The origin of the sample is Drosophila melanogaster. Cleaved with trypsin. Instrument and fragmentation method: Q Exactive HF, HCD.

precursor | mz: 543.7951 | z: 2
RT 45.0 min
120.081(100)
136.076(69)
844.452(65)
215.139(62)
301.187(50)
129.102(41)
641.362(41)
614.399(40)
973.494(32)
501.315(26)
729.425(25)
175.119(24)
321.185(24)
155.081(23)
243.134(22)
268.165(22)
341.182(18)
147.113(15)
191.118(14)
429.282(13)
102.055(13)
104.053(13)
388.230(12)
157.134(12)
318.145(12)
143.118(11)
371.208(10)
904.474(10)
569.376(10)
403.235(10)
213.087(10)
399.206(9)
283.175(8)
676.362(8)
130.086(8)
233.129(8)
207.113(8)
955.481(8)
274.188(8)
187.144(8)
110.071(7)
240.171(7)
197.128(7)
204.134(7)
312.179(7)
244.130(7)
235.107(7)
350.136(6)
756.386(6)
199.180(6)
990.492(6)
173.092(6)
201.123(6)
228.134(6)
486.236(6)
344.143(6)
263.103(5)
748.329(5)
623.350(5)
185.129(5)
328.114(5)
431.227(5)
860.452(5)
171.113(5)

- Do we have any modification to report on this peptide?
  No modification to report.

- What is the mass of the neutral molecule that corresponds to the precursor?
  It comes to 1085.576 Da, via (m/z − 1.00728) × 2.

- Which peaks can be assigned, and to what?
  {"y(1)": 175.119, "y(2)": 274.188, "y(3)": 388.230, "y(4)": 501.315, "y(5)": 614.399, "y(6)": 729.425, "y(7)": 844.452, "y(8)": 973.494, "b(2)": 243.134, "y(3)-NH3": 371.208, "y(8)-H2O": 955.481, "a(2)": 215.139, "internal DDL": 344.143, "immonium E": 102.055}

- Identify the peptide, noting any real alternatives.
  LEDDLLNVR (confidence 99%)

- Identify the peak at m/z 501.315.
  Peak at m/z 501.315, assigned y(4): the last 4 residues (LNVR), charge 1+.

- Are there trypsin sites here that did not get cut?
  No, none.